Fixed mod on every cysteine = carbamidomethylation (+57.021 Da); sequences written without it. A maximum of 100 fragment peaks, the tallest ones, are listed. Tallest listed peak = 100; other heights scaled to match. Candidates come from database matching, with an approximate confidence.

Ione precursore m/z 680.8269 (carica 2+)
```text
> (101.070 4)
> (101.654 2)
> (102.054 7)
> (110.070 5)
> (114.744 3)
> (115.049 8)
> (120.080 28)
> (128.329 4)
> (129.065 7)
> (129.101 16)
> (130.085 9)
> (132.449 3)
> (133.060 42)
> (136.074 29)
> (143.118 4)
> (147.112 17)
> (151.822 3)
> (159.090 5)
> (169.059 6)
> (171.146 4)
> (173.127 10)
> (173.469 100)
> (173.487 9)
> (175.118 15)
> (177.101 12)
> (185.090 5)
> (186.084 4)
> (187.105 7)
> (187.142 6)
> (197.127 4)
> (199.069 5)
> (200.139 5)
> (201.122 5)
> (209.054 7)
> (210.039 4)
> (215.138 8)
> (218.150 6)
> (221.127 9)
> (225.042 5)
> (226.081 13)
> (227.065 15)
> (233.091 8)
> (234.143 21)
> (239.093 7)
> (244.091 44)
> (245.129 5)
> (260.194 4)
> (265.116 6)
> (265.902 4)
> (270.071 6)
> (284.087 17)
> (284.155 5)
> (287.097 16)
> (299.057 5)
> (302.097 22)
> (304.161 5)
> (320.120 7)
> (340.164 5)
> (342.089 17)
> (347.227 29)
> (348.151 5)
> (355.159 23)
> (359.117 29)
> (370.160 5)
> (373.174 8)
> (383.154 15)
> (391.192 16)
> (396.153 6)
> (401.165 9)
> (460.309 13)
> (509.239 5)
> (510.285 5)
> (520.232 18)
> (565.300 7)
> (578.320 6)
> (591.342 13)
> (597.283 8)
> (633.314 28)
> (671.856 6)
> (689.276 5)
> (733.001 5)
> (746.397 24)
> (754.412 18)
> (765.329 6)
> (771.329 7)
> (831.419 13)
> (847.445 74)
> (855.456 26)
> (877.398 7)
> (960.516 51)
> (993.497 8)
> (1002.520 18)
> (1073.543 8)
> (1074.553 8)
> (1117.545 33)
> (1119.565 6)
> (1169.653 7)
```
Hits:
1) DQDFTYMILSK	firm
Mods: none; Molecular formula: C61H93N13O20S; Mass error: +0.9 ppm; Intensity explained: 31%; Cleavages seen: 8 of 10; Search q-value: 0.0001; Measured neutral mass: 1359.639 Da; Order not fixed by the main ion series: D1-Q2, Y6-M7
Identified fragments:
* 244.091 = b2
* 1117.545 = y9
* 136.074 = Imm-Y
* 347.227 = y3
* 359.117 = b3
* 120.080 = Imm-F
* 855.456 = y7
* 234.143 = y2
* 1002.520 = y8
* 754.412 = y6
* 342.089 = b3-NH3
* 147.112 = y1
* 129.101 = y1-H2O
* 227.065 = b2-NH3
* 460.309 = y4
* 226.081 = b2-H2O
* 130.085 = y1-NH3
* 396.153 = int. TYM
* 509.239 = int. TYMI
* 101.070 = Imm-Q
Apparently also in the isolation window: EGDVLTLLESER, charge 2, m/z 680.85; its peaks: y1 175.118, b3 302.097, y2 304.161, y3 391.192, b4 401.165, y4 520.232, y5 633.314, y6 746.397, y7 847.445

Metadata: The sample analysed here came from Labeo rohita. The sample: material: intestine tissue; treatment: vehicle (PBS injection); time: 48 hours post infection. The enzyme used for digestion was trypsin. Instrument = Orbitrap Fusion; fragmentation = HCD.